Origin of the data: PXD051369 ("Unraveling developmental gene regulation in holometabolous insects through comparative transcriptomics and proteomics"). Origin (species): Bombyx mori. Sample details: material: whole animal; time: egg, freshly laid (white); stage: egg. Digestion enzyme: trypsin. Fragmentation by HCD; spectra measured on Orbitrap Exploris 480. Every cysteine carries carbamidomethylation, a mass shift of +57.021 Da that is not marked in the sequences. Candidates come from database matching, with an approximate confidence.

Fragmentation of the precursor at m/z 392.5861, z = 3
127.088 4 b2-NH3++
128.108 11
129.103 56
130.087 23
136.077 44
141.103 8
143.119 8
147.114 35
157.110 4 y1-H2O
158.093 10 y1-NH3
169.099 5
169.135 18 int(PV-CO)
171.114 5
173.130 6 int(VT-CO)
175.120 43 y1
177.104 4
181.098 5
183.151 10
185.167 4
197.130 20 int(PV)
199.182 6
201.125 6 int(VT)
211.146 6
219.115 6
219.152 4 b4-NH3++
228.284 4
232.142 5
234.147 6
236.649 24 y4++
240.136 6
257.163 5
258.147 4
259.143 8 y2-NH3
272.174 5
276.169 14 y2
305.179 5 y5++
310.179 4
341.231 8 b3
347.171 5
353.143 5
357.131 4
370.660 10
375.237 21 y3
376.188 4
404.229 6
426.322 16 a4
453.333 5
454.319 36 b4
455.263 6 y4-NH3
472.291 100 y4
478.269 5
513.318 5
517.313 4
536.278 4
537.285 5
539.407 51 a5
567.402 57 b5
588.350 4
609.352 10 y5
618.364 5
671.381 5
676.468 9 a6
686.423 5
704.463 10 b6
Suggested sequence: RLAIIHPVTR
Match confidence: confident
Alternative assignments: none close
Theoretical neutral mass: 1174.7299 Da; Precursor mass error: +5.6 ppm; Intensity explained: 58%; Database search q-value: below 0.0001; Precursor neutral mass: 1174.736 Da; Residues whose order the peaks leave open: R1-A3